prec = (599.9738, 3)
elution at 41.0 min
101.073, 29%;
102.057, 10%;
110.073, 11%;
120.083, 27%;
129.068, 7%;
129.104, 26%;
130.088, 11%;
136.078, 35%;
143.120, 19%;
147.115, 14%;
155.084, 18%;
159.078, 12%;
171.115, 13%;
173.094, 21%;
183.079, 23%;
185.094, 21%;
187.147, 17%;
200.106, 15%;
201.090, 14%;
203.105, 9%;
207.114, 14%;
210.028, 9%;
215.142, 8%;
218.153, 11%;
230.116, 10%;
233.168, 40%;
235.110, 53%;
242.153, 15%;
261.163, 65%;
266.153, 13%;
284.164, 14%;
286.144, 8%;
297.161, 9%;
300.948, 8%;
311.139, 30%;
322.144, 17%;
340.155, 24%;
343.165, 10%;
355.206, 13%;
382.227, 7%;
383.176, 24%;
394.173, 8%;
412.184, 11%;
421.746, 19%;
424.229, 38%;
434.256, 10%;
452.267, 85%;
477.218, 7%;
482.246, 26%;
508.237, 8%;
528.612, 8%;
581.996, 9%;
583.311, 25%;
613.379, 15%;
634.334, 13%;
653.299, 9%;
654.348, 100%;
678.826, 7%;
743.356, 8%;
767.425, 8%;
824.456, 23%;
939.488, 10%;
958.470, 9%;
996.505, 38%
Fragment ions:
147.115  y1+
218.153  y2+
452.267  y4+
583.311  y5+
654.348  y6+
767.425  y7+
824.456  y8+
939.488  y9+
996.505  y10+
634.334  y13++
201.090  b2+
129.104  y1-H2O+
130.088  y1-NH3+
434.256  y4-H2O+
183.079  b2-H2O+
311.139  b3-H2O+
412.184  b4-H2O+
102.057  a1+
173.094  a2+
242.153  int GIA
286.144  int LGD
343.165  int GLGD
101.073  immonium Q
110.073  immonium H
Assignment: EAQTTTGLGDGIAMPHAK
Probability correct: 99%
Runners-up: none
Modified residues: none
Elemental formula: C75H124N22O27S
Error: +14.9 ppm
Explained intensity: 44%
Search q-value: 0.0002
Measured neutral mass: 1796.900 Da
Order taken from the database: E1-A2, Q3-T5, T6-L8, P15-H16

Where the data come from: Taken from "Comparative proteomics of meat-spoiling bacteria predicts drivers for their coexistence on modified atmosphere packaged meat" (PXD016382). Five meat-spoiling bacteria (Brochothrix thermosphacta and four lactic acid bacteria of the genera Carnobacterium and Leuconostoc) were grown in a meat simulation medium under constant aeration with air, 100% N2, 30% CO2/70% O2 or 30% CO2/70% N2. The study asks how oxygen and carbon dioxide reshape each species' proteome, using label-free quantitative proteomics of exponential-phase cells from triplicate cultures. Protease for the digest: trypsin. Mass spectrometer Q Exactive HF-X, fragmentation HCD.